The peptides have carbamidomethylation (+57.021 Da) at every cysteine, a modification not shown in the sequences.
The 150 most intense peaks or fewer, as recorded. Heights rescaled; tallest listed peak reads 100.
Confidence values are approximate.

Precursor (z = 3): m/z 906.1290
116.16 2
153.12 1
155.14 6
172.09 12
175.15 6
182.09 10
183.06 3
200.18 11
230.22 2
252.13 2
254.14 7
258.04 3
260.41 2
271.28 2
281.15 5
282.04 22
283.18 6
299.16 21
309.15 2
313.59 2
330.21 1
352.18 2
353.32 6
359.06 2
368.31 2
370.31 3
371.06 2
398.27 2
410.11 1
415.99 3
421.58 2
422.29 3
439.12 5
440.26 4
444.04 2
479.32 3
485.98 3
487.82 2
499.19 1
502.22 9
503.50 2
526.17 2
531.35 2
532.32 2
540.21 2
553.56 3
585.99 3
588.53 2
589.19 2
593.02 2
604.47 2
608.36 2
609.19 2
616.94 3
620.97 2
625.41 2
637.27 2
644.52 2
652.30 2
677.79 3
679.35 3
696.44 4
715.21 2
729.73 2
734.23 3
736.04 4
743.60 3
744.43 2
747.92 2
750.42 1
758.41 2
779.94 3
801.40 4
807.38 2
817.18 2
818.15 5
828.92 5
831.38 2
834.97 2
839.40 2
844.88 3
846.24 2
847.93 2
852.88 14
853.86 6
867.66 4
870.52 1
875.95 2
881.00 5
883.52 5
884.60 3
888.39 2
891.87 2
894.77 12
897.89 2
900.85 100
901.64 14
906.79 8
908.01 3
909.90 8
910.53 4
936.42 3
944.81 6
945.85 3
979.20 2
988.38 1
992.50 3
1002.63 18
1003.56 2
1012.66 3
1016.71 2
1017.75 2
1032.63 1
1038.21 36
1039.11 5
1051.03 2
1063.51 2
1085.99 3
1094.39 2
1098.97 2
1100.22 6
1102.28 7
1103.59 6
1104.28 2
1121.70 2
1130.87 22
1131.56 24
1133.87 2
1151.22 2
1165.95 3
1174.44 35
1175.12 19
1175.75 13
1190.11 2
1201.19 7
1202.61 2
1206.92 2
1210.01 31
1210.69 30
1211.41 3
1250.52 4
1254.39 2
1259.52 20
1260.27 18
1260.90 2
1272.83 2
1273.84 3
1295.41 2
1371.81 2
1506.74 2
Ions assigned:
175.15: y1 +R
502.22: y4 +LVD
1012.66: y9
1175.75: y10 +Y
743.60: y13^2 +GRP
817.18: y14^2 +F
1102.28: y20^2
1130.87: y21^2 +G
1174.44: y22^2 +S
1210.01: y23^2 +A
1259.52: y24^2 +V
200.18: b2 +QA
299.16: b3 +V
370.31: b4 +A
182.09: b2-H2O
281.15: b3-H2O
282.04: b3-NH3
352.18: b4-H2O
172.09: a2
852.88: b17^2 or y15^2
Candidate sequences: {"QAVASGEADAIAFGRPYIANPDLVDR": 0.99}
Modified residues: none | Elemental formula: C119H186N34O39 | Calculated mass: 2715.3616 Da | Mass error: +1.3 ppm | Bonds covered: 11 of 25 | Precursor neutral mass: 2715.365 Da | Residues whose order the peaks leave open: Q1-A2, E7-A12, G14-P16, I18-D22, L23-D25

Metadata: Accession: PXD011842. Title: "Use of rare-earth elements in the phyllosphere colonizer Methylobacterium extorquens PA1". Source species: Methylorubrum extorquens PA1. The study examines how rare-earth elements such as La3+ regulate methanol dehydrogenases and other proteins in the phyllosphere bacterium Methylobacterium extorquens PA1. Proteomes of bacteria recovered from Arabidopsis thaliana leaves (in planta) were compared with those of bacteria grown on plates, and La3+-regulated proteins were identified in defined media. Experimental condition: strain: PA1; material: bacterial cells. The protease here was trypsin. Instrument: Orbitrap Fusion; fragmentation: HCD. Fragment m/z values are accurate only to about 0.5.